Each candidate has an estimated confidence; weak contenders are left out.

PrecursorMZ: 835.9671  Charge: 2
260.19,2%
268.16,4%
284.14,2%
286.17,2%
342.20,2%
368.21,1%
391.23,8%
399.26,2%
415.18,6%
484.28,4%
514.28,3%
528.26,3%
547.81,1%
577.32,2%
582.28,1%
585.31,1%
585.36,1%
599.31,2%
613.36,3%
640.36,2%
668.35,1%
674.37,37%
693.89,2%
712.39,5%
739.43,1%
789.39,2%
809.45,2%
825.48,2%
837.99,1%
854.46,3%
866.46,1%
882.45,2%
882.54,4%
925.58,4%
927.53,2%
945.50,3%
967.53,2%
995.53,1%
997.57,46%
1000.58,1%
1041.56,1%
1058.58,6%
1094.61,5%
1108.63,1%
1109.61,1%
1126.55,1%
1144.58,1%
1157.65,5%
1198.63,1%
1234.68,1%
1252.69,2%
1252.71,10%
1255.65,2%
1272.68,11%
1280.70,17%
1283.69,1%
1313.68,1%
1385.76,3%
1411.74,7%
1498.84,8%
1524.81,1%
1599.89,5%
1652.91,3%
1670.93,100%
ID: ATILDVLRDPWMLK
How sure: confident
PTMs: none; Elemental formula: C77H127N19O20S; Mass error: -1.7 ppm; Share of listed intensity explained: 83%; Bonds covered: 13 of 13; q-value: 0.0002; Organism: Mus musculus; Measured neutral mass: 1669.920 Da; Order not fixed by the main ion series: none
Peaks accounted for:
260.19,2% [y2]
268.16,4% [b3-H2O]
284.14,2% [int(PW)]
286.17,2% [b3]
342.20,2% [?]
368.21,1% [?]
391.23,8% [y3]
399.26,2% [b4]
415.18,6% [int(PWM)]
484.28,4% [int(DVLR)]
514.28,3% [b5]
528.26,3% [int(PWML)]
547.81,1% [b10²⁺]
577.32,2% [y4]
582.28,1% [?]
585.31,1% [?]
585.36,1% [?]
599.31,2% [?]
613.36,3% [b6]
640.36,2% [?]
668.35,1% [?]
674.37,37% [y5]
693.89,2% [?]
712.39,5% [?]
739.43,1% [?]
789.39,2% [y6]
809.45,2% [?]
825.48,2% [?]
837.99,1% [?]
854.46,3% [?]
866.46,1% [?]
882.45,2% [?]
882.54,4% [b8]
925.58,4% [?]
927.53,2% [?]
945.50,3% [y7]
967.53,2% [?]
995.53,1% [?]
997.57,46% [b9]
1000.58,1% [?]
1041.56,1% [y8-NH3]
1058.58,6% [y8]
1094.61,5% [b10]
1108.63,1% [?]
1109.61,1% [?]
1126.55,1% [?]
1144.58,1% [?]
1157.65,5% [y9]
1198.63,1% [?]
1234.68,1% [?]
1252.69,2% [a11]
1252.71,10% [?]
1255.65,2% [y10-NH3]
1272.68,11% [y10]
1280.70,17% [b11]
1283.69,1% [?]
1313.68,1% [?]
1385.76,3% [y11]
1411.74,7% [b12]
1498.84,8% [y12]
1524.81,1% [b13]
1599.89,5% [y13]
1652.91,3% [?]
1670.93,100% [p]

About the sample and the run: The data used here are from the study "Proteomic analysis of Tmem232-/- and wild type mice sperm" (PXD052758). The analysed material came from Mus musculus. Experimental condition: material: sperm from caudal epididymis; time: 8 weeks old; multiplexed genotypes: Tmem232 knockout and wild type. Digest: trypsin. Which instrument? timsTOF Pro. Note that fragments of known charge are reported as if singly charged.